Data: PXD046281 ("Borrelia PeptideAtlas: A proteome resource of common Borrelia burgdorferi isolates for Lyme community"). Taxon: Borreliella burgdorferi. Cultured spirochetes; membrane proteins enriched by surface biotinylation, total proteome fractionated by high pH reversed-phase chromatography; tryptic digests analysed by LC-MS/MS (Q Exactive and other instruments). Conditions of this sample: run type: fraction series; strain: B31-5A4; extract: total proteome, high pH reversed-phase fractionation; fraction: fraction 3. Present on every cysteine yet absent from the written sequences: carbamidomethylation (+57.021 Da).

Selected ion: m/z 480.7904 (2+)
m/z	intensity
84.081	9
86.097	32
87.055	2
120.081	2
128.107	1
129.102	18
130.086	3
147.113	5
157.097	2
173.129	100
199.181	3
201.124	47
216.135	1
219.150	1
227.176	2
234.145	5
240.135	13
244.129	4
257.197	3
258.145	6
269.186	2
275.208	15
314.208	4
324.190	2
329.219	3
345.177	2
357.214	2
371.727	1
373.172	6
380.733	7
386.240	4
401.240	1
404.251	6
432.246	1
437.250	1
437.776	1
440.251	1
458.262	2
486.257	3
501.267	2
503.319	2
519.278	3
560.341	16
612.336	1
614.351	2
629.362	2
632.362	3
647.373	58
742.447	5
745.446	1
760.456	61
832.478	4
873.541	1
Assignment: SLKEN[Deamidated]IKK
P(correct): 99%
Mods: deamidation on N5 | Elemental formula: C42H77N11O14 | Theoretical neutral mass: 959.5651 Da | Error: +1.1 ppm | Bond coverage: 6 of 7 | Observed mass: 959.566 Da
Labelled peaks: 84.081: imm(K-NH3) | 86.097: imm(L/I) | 129.102: y1-H2O+ | 130.086: y1-NH3+ | 147.113: y1+ | 173.129: a2+ | 201.124: b2+ | 240.135: int. KE-H2O | 257.197: y2-H2O+ | 258.145: int. KE | 275.208: y2+ | 329.219: b3+ | 357.214: int. N[Deamidated]IK | 371.727: y6-H2O++ | 373.172: int. KEN[Deamidated] | 380.733: y6++ | 440.251: b4-H2O+ | 458.262: b4+ | 486.257: int. LKEN[Deamidated] | 503.319: y4+ | 614.351: y5-H2O+ | 632.362: y5+ | 742.447: y6-H2O+ | 760.456: y6+ | 873.541: y7+